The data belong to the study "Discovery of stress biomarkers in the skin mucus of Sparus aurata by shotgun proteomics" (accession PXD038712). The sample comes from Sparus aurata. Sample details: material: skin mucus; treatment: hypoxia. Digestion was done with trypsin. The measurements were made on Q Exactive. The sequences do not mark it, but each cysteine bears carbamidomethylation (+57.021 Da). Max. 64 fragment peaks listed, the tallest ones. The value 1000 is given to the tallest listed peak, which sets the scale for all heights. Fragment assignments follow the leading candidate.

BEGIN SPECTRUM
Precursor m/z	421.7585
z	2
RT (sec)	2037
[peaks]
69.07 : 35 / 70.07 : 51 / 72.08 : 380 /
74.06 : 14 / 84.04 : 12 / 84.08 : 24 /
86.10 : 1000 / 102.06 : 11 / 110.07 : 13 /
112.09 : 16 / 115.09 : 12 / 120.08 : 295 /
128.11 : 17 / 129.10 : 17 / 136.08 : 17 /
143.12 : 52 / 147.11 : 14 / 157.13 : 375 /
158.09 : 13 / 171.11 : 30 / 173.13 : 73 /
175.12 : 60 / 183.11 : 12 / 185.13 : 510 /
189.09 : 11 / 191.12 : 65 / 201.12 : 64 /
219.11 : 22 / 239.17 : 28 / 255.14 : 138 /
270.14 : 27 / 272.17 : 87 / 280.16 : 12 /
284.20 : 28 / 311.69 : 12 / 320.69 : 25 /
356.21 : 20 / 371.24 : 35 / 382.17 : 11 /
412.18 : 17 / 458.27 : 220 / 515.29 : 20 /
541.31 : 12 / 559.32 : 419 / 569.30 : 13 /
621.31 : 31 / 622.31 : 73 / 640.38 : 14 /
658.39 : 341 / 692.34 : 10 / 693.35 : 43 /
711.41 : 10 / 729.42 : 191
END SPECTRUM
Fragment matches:
175.12,y(1)
272.17,y(2)
371.24,y(3)
458.27,y(4)
559.32,y(5)
280.16,y(5)^2
658.39,y(6)
729.42,y(7)
185.13,b(2)
284.20,b(3)
158.09,y(1)-NH3
255.14,y(2)-NH3
541.31,y(5)-H2O
640.38,y(6)-H2O
320.69,y(6)-H2O^2
711.41,y(7)-H2O
356.21,y(7)-H2O^2
157.13,a(2)
143.12,int AV-CO
171.11,int AV
173.13,int VT-CO
183.11,int VT-H2O
189.09,int TS
201.12,int VT
70.07,P immonium
72.08,V immonium
74.06,T immonium
86.10,L/I immonium
112.09,R-NH3 immonium
Proposed sequence: IAVTSVPR (prob. 99%)
PTMs: none; Elemental formula: C37H67N11O11; Error: +0.3 ppm; Species: Sparus aurata; Observed mass: 841.502 Da